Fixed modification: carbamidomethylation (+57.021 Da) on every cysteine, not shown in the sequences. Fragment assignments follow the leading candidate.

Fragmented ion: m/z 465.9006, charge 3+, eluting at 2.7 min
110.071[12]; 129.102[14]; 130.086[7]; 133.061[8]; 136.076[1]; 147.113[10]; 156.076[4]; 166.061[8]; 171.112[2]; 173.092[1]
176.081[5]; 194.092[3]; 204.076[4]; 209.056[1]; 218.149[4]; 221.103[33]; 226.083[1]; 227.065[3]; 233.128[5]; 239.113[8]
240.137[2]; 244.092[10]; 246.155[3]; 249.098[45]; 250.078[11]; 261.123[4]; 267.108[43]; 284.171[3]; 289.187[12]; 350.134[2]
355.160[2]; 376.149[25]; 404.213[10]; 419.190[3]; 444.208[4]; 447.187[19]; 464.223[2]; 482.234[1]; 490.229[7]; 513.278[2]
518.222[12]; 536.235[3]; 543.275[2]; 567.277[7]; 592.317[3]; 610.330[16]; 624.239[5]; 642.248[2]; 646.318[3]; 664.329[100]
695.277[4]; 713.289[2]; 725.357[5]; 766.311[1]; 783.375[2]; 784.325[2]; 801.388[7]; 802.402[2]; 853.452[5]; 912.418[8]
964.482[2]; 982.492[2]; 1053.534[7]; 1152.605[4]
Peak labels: y1 (147.113), y2 (284.171), y4 (513.278), y5 (610.330), y6 (725.357), y7 (853.452), y8 (982.492), y9 (1053.534), y10 (1152.605), b2 (244.092), y1-H2O (129.102), y1-NH3 (130.086), y5-H2O (592.317), y8-H2O (964.482), b2-H2O (226.083), b2-NH3 (227.065), immonium H (110.071)
Suggested sequence: DQVAEKDPTQHK
Certainty: 99%
Modifications: none | Chemical formula: C58H94N18O22 | Precursor error: +0.7 ppm | Bonds covered: 9 of 11 | Neutral mass: 1394.680 Da | Order taken from the database: D1-Q2, T9-Q10

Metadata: Enzymatic digestion was performed using trypsin. The data come from Orbitrap Fusion Lumos.